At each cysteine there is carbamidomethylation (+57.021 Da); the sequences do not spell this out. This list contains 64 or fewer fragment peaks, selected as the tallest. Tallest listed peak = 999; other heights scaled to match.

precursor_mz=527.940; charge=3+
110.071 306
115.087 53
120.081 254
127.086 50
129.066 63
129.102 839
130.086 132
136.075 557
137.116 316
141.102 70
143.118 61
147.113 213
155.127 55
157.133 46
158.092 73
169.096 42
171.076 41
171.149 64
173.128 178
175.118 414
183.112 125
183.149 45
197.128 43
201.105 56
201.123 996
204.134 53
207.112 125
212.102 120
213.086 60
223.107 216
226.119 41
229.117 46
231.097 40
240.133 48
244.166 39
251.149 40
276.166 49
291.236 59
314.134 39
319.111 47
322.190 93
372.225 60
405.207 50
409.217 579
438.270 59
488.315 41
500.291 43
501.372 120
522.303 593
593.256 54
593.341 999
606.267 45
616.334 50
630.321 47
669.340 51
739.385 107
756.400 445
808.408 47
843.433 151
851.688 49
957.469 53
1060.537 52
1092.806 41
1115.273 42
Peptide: KRNEPNSYAISFR
Certainty: 90%
Elemental formula: C69H108N22O21
Calculated monoisotopic mass: 1580.8059 Da
Explained intensity: 58%
Protein: 1-phosphatidylinositol 4,5-bisphosphate phosphodiesterase gamma-1 (PLCG1, P19174)
Residues: 695-707
Species: Homo sapiens
Observed mass: 1580.798 Da
Residues whose order the peaks leave open: K1-P5
Assigned peaks:
immonium F 120.08
immonium Y 136.08
y1-NH3 158.09
int. IS-CO 173.13
y1 175.12
int. IS-H2O 183.11
int. IS 201.12
int. PN 212.10
y2 322.19
y3 409.22
y4 522.30
y5 593.34
b6 739.39
y6 756.40
b7-H2O 808.41
y7 843.43
y8 957.47

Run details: Species: Homo sapiens. Sample conditions: material: cultured cells; fraction: HILIC fraction 13. The peptides come from proteins digested with trypsin. The fragmentation method was HCD.